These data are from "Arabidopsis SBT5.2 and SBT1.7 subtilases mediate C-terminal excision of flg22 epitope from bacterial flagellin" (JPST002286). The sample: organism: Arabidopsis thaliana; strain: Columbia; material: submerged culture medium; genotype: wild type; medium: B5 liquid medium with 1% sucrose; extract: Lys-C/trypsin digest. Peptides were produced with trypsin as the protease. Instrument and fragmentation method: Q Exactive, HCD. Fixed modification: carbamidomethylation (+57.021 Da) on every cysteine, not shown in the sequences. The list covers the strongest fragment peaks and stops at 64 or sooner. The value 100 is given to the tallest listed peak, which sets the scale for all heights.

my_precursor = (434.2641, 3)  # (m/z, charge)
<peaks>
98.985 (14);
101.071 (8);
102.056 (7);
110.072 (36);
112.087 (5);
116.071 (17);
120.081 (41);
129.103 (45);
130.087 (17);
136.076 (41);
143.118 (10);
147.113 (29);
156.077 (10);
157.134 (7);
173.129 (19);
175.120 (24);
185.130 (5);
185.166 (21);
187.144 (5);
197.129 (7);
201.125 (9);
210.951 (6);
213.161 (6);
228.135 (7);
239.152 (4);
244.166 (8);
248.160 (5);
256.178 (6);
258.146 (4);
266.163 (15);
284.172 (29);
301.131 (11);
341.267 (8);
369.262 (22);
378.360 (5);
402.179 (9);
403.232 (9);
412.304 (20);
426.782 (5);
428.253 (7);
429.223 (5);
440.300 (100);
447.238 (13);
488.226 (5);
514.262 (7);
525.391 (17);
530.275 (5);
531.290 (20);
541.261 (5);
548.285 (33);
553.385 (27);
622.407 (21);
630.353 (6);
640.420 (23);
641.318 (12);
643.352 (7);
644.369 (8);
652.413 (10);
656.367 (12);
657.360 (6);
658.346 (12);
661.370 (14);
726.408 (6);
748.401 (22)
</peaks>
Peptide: RVIALSLTYHK
Estimated confidence: 99%
Modifications: none
Molecular formula: C60H101N17O15
Monoisotopic mass: 1299.7663 Da
Bonds covered: 9 of 10
Observed mass: 1299.770 Da
Order not fixed by the main ion series: R1-V2
Ion assignments:
147.113 y(1)
284.172 y(2)
447.238 y(3)
548.285 y(4)
661.370 y(5)
748.401 y(6)
256.178 b(2)
369.262 b(3)
440.300 b(4)
553.385 b(5)
640.420 b(6)
129.103 y(1)-H2O
130.087 y(1)-NH3
266.163 y(2)-H2O
429.223 y(3)-H2O
530.275 y(4)-H2O
239.152 b(2)-NH3
622.407 b(6)-H2O
341.267 a(3)
412.304 a(4)
525.391 a(5)
157.134 int IA-CO
173.129 int LS-CO
185.130 int IA
185.166 int VI-CO
201.125 int LS
213.161 int VI
301.131 int YH
402.179 int TYH
110.072 H immonium
112.087 R-NH3 immonium
136.076 Y immonium